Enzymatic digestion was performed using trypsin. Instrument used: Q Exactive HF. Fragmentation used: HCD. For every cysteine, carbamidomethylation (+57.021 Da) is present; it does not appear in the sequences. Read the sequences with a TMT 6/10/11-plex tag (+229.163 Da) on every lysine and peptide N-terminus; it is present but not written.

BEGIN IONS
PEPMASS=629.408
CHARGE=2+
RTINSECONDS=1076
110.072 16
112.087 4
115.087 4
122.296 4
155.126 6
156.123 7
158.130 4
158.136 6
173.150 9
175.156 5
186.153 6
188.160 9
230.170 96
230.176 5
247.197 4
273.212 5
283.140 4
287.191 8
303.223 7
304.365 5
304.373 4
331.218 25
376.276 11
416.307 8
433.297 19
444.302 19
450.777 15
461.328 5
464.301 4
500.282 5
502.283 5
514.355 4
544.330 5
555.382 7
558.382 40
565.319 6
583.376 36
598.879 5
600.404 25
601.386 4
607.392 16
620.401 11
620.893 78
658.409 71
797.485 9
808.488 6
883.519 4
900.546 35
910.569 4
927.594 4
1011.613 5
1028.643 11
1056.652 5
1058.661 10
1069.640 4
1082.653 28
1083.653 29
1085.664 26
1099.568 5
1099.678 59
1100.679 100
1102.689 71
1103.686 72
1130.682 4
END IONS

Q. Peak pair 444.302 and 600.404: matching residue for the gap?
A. A difference of 156.102 is observed; it matches arginine (R), residue mass 156.101.

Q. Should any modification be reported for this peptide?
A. No reportable modification.

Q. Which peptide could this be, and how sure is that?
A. TLRPQGK 0.95

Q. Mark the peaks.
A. y1 (376.276), y2 (433.297), y4 (658.409), y6 (927.594), y6++ (464.301), b1 (331.218), b2 (444.302), b3 (600.404), y3-NH3 (544.330), y5-NH3 (797.485), y6-NH3 (910.569), b3-NH3 (583.376), b5-NH3 (808.488), a1 (303.223), a2 (416.307), prec-H2O++ (620.401), prec-NH3++ (620.893), internal PQG (283.140), immonium R-NH3 (112.087), tag ion (230.170)

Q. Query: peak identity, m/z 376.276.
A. Ion y1 is the peak at m/z 376.276: the last residue (K), charge 1+.

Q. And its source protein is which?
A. Lipase maturation factor 2 (LMF2, Q9BU23), residues 45 to 51.

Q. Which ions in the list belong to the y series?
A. y1, y2, y4 and y6.